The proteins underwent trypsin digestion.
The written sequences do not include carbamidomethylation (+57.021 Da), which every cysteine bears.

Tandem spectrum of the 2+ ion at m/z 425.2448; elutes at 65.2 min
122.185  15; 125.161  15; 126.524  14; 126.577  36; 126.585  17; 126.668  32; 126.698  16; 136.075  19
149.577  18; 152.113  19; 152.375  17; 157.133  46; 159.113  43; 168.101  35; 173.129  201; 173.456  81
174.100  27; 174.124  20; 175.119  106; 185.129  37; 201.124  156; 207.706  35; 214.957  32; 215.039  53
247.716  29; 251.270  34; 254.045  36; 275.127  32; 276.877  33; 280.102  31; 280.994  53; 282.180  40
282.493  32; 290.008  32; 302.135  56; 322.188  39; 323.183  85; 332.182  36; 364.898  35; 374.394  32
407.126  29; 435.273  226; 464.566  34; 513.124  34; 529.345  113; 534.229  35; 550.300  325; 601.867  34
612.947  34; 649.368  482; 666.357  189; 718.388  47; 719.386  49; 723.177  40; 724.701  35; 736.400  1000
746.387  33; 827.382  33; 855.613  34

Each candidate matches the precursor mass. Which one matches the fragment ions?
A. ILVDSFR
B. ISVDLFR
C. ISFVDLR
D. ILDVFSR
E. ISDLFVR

The peptide is ISVDLFR (B).

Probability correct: 0.99
Fragment assignments: 173.129 = a2, 175.119 = y1, 201.124 = b2, 282.180 = b3-18, 302.135 = internal-SVD, 322.188 = y2, 435.273 = y3, 550.300 = y4, 649.368 = y5, 718.388 = y6-18, 736.400 = y6